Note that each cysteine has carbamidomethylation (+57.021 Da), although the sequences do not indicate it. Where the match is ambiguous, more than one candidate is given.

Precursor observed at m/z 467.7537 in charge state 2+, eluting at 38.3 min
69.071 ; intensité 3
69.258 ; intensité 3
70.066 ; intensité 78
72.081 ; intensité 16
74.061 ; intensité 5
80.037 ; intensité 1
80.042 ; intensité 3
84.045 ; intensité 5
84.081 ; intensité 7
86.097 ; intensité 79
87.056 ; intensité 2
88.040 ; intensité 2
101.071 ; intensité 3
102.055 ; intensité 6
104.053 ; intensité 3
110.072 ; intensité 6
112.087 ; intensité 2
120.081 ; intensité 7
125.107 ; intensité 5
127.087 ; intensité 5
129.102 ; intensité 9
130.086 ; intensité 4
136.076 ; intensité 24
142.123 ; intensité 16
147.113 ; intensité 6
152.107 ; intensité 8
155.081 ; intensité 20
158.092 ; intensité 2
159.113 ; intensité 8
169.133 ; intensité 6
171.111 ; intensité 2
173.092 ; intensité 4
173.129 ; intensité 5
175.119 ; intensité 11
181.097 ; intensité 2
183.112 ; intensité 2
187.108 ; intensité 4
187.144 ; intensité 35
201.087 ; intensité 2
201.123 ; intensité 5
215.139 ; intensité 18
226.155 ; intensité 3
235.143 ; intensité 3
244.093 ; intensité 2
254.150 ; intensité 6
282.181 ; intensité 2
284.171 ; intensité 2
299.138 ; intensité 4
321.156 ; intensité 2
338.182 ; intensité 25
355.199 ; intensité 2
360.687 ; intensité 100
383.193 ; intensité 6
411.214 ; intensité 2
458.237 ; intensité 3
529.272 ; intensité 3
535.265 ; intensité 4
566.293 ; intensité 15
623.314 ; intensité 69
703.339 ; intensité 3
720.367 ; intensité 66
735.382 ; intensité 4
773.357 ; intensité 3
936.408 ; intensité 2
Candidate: LTPGVEYR
Conf.: 99%
Competing matches: none found
Modified residues: none
Elemental formula: C42H67N11O13
Backbone bonds with an ion: 6 of 7
Observed mass: 933.493 Da
Order not fixed by the main ion series: V5-E6
Fragment assignments: 70.066 imm. P, 72.081 imm. V, 74.061 imm. T, 84.045 imm. E-H2O, 86.097 imm. L/I, 102.055 imm. E, 112.087 imm. R-NH3, 127.087 internal PG-CO, 136.076 imm. Y, 155.081 internal PG, 158.092 y1-NH3, 175.119 y1, 187.144 a2, 215.139 b2, 254.150 internal PGV, 321.156 y2-NH3, 338.182 y2, 355.199 internal TPGV, 360.687 y6(2+), 383.193 internal PGVE, 411.214 y7(2+), 566.293 y4, 623.314 y5, 703.339 y6-NH3, 720.367 y6

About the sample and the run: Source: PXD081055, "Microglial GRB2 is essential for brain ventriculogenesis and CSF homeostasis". Taxonomy: Mus musculus. Digestion protease: trypsin. The fragmentation method was HCD, and the measurements were made on Q Exactive Plus.